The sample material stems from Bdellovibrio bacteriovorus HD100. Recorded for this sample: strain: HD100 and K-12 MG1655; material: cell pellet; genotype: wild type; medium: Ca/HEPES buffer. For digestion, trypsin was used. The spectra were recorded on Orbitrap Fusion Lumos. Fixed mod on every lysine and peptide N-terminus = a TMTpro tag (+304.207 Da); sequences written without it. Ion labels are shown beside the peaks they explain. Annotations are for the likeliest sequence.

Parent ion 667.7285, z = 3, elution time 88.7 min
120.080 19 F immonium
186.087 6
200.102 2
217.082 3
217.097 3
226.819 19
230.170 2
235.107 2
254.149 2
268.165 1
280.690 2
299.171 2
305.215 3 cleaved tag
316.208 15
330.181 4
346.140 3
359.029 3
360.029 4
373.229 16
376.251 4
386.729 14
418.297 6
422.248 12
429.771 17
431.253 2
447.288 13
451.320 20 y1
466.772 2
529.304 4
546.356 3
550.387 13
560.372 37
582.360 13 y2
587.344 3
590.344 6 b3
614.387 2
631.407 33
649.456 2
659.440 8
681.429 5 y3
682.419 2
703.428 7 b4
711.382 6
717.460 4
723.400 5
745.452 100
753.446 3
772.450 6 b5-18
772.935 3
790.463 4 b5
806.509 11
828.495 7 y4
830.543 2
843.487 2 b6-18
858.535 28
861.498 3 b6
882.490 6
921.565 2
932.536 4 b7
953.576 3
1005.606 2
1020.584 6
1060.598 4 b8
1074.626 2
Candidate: DLGLSAAQIFVMK
Certainty: 0.98
Mods: only the fixed ones; Calculated mass: 2000.1626 Da; Precursor error: +0.6 ppm; Matched intensity: 19%; Backbone bonds with an ion: 10 of 12; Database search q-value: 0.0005; Source protein: Transcriptional regulator (Bd1425, Q6MN38); Position in protein: 21-33; Species: Bdellovibrio bacteriovorus; Neutral mass: 2000.164 Da
Likely interfering peptide: IAGLFFQTGNVVK/3 at m/z 668.07, with 546.356 (b3); 550.387 (y2); 649.456 (y3); 659.440 (b4); 806.509 (b5); 921.565 (y6); 953.576 (b6)